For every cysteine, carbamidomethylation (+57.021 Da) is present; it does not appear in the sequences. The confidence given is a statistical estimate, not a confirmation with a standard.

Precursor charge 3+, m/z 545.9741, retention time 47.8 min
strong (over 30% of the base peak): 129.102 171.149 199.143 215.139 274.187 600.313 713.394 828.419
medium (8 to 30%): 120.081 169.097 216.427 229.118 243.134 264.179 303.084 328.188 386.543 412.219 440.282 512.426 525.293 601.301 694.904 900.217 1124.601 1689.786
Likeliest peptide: VVEIAPAKDLPNDVR, high, 99%
Formula: C72H122N20O23; Monoisotopic mass: 1634.8992 Da; Mass error: +0.8 ppm; Matched intensity: 67%; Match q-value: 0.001; Taxon: Aspergillus fumigatus; Neutral mass: 1634.900 Da; Order not shown by the fragments: I4-A5, P6-K8, P11-D13, V14-R15
Peaks accounted for: 169.10 int AP | 171.15 a2 | 199.14 b2 | 215.14 int EI-CO | 229.12 int VE | 243.13 int EI | 274.19 y2 | 328.19 b3 | 412.22 int PAKD | 600.31 y5 | 713.39 y6 | 828.42 y7 | 1124.60 y10

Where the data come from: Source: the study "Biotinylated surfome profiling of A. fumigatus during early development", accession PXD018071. The material is from Aspergillus fumigatus CEA10. Experimental condition: strain: CEA10; extract: SDS buffer extract. Digest: trypsin. Recorded on Q Exactive HF.